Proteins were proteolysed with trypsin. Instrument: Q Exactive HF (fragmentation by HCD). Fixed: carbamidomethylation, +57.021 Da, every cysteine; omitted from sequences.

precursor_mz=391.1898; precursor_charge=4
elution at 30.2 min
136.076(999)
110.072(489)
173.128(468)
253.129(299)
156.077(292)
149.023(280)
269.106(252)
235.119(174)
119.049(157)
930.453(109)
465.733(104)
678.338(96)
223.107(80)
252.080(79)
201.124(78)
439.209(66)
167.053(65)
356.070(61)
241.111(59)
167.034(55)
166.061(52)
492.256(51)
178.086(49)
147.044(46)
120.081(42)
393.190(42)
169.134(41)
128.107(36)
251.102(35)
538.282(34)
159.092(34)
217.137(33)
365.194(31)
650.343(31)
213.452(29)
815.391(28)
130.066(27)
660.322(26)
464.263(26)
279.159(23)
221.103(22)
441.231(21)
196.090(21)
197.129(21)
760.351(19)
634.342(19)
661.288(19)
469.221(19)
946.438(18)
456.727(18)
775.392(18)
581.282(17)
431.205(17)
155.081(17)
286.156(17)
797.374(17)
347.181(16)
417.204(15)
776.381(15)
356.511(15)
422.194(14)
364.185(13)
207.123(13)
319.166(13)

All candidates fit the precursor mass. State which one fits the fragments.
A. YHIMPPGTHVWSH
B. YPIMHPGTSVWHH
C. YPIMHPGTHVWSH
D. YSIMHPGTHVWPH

Choose D, YSIMHPGTHVWPH.

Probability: 99%
Peaks accounted for:
- 136.076: imm. Y
- 110.072: imm. H
- 173.128: int SI-CO
- 253.129: y2
- 156.077: y1
- 269.106: int MH
- 235.119: y2-H2O
- 930.453: y8
- 465.733: y8++
- 678.338: int PGTHVW
- 223.107: a2
- 201.124: int SI
- 439.209: y3
- 241.111: int MH-CO
- 492.256: int PGTHV
- 393.190: int HPGT
- 251.102: b2
- 538.282: y4
- 159.092: imm. W
- 815.391: y7-H2O
- 469.221: int SIMH
- 456.727: y8-H2O++
- 155.081: int PG
- 286.156: int VW
- 417.204: y7++
- 776.381: y6
- 356.511: y9+++
- 364.185: b3